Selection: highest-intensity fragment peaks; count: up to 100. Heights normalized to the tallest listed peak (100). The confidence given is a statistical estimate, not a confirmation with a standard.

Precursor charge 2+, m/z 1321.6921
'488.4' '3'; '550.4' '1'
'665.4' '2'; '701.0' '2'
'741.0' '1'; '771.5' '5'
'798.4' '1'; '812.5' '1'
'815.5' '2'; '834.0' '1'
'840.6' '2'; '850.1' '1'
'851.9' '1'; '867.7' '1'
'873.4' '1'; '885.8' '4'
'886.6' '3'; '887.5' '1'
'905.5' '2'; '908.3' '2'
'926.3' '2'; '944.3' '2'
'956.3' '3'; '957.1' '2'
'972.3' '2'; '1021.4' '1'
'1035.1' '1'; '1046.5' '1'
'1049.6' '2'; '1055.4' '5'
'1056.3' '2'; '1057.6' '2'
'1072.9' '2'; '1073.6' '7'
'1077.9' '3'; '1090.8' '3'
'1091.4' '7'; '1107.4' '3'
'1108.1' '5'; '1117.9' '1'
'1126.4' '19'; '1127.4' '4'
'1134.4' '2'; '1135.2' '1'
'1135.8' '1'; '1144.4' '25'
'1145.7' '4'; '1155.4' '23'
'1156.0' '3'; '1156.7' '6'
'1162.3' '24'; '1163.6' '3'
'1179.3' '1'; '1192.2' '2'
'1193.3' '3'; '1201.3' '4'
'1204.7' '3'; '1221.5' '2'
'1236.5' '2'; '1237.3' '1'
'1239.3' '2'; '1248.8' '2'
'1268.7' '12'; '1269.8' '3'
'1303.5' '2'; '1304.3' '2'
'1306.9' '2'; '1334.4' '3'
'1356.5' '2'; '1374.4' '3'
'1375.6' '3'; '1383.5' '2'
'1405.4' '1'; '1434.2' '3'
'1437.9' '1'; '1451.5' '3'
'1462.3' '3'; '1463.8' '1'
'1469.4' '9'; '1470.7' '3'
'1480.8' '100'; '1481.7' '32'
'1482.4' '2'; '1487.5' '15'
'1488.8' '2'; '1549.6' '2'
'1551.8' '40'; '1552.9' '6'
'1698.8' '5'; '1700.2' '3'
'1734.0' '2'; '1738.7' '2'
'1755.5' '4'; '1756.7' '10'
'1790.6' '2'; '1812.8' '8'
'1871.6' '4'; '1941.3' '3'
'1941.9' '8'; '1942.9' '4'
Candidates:
- GLSTAVGDEGGFAPDLPTADAVIDLIK, probability 99%
Chemical formula: C117H188N28O41
Theoretical neutral mass: 2641.3487 Da
Precursor mass error: +7.9 ppm
Protein's organism: Anaerotignum neopropionicum
Stretches of unproven order: G1-L2, S3-V6, G7-D8, P14-D15, P17-A19, A21-K27
Peak assignments: y14 at 1480.8, y15 at 1551.8, y14 13C at 1481.7, b13-18 at 1144.4, b13 at 1162.3, y11 at 1155.4, b16 at 1487.5, y12 at 1268.7, b19 at 1756.7, b16-18 at 1469.4, y18 at 1812.8, y19 at 1941.9, b12 at 1091.4, b12-18 at 1073.6, y15 13C at 1552.9, y7 at 771.5, y16 at 1698.8, b20 at 1871.6, b15 at 1374.4, y12 13C at 1269.8, b11 at 944.3, y25^2 at 1236.5, b11-18 at 926.3, a13 at 1134.4, y21^2 at 1057.6

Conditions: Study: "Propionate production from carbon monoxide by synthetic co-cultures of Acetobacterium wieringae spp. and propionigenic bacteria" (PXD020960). The study's record names Acetobacterium wieringae and Anaerotignum neopropionicum DSM 3847. Experimental condition: strain: Acetobacterium wieringae strain JM + Anaerotignum neopropionicum DSM 3847; material: cell pellet; treatment: carbon monoxide with 20 mM acetate; medium: basal medium with 1 mM formate, 0.1 g/L yeast extract, 20 mM acetate, CO/N2/CO2 (50:30:20) headspace; time: day 15; extract: SDS lysate, in-gel trypsin digest; fraction: gel slice 2. Cleavage enzyme: trypsin. Instrument: LTQ Orbitrap; fragmentation: CID. Fragment masses are of low resolution, good to about 0.5 m/z.